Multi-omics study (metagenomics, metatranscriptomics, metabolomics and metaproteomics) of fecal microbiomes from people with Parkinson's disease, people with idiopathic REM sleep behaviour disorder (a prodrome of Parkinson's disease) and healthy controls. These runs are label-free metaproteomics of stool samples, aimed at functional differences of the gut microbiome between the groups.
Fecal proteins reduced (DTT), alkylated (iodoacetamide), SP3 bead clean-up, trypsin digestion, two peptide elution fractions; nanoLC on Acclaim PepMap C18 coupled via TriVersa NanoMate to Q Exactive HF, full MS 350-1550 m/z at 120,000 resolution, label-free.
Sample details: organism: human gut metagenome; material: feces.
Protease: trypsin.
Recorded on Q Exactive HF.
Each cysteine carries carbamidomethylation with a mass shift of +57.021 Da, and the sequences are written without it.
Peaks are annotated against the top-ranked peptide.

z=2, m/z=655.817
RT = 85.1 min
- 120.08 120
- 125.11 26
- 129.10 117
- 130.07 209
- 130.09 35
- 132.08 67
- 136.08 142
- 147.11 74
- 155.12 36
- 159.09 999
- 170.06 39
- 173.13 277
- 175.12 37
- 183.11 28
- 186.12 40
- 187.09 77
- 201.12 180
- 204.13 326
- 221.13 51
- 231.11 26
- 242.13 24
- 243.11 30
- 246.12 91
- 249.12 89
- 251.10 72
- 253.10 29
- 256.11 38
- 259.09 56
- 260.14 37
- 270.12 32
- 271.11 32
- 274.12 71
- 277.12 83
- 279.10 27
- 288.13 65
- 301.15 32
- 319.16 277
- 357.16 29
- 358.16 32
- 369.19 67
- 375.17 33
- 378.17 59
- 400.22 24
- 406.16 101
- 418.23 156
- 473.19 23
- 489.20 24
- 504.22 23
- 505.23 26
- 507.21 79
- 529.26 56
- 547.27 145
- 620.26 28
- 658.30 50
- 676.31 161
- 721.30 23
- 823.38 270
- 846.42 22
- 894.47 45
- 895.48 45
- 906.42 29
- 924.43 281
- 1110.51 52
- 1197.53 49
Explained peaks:
mz,ion
159.09,immonium W
204.13,y2
924.43,y8
319.16,y3
173.13,a2
823.38,y7
201.12,b2
676.31,y6
418.23,y4
547.27,y5
120.08,immonium F
129.10,y1-H2O
406.16,int(FEE)
246.12,int(SW-CO)
249.12,int(TF)
277.12,int(FE)
507.21,int(TFEE)
147.11,y1
274.12,int(SW)
369.19,b3-H2O
288.13,int(WT)
378.17,int(TFE)
529.26,y5-H2O
259.09,int(EE)
1110.51,y9
221.13,int(TF-CO)
658.30,y6-H2O
1197.53,y10
186.12,y2-H2O
256.11,int(SW-H2O)
260.14,int(WT-CO)
130.09,y1-NH3
375.17,int(SWT)
270.12,int(WT-H2O)
301.15,y3-H2O
358.16,int(EEV)
357.16,int(SWT-H2O)
906.42,y8-H2O
183.11,b2-H2O
231.11,int(TF-H2O)
505.23,int(FEEV)
400.22,y4-H2O
Likeliest peptide: LSWTFEEVDGK
Assignment confidence: confident, 99%
Modified residues: none; Elemental formula: C60H87N13O20; Order not fixed by the main ion series: none